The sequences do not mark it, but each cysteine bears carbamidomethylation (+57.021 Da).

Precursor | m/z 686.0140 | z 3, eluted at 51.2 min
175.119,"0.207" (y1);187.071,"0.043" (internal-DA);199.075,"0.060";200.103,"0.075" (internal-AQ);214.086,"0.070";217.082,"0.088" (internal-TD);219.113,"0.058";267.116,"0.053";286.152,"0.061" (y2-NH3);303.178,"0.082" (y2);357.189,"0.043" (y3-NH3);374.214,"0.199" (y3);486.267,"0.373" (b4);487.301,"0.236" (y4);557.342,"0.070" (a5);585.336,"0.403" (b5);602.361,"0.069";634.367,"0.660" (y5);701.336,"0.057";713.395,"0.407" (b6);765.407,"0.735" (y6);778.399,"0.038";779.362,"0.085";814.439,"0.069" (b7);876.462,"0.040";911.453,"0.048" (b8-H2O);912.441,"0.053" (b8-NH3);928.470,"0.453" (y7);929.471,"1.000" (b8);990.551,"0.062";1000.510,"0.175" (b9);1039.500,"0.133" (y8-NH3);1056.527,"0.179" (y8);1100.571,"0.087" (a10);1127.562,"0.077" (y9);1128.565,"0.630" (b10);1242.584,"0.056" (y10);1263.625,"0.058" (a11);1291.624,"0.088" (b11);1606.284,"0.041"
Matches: {"RVTEVQTDAQYMFLAQR": "99%"}
Modifications: none | Explained intensity: 91% | Backbone bonds with an ion: 13 of 16 | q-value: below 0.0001 | Species: Schistosoma mansoni | Measured neutral mass: 2055.020 Da | Stretches of unproven order: R1-E4

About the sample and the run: The specimen is from Schistosoma mansoni. Sample details: material: esophageal fragment; time: adult, 45 days after mouse infection. Enzyme used for proteolysis: trypsin.